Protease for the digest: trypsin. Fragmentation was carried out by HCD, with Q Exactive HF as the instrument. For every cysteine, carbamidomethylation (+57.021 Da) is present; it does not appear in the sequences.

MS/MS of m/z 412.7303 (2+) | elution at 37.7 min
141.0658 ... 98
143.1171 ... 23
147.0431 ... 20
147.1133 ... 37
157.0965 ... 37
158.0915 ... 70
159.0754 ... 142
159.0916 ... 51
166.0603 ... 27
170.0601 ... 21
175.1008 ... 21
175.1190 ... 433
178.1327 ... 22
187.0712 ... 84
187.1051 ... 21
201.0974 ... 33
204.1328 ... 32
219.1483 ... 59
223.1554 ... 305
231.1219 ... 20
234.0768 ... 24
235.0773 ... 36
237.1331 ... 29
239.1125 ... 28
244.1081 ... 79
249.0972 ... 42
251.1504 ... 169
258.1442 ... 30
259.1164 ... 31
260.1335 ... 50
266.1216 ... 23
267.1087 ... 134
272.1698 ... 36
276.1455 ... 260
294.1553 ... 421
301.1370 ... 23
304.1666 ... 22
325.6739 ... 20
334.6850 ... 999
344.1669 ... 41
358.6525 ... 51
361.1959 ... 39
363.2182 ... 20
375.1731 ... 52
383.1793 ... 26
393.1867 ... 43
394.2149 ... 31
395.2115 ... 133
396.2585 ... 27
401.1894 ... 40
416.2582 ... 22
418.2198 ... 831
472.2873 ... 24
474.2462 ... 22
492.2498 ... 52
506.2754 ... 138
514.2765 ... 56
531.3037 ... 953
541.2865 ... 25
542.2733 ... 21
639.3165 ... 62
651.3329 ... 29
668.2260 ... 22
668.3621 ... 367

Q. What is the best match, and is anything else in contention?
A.
* GVHIGWR (99%)

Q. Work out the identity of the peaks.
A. 157.0965 = b2, 158.0915 = y1-NH3, 159.0916 = W immonium, 175.1190 = y1, 223.1554 = internal-HI-CO, 237.1331 = internal-VH, 244.1081 = internal-GW, 251.1504 = internal-HI, 276.1455 = b3-H2O, 294.1553 = b3, 325.6739 = b6²⁺, 334.6850 = y5²⁺, 361.1959 = y2, 401.1894 = y3-NH3, 418.2198 = y3, 514.2765 = y4-NH3, 531.3037 = y4, 651.3329 = y5-NH3, 668.3621 = y5

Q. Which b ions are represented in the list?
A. b2, b3 and b6.

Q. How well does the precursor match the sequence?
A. Since the calculated m/z is 412.7299, the error works out to +0.9 ppm.

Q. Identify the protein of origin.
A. von Willebrand factor (Vwf, Q8CIZ8), residues 637 to 643.

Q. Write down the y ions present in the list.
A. y1, y2, y3, y4 and y5.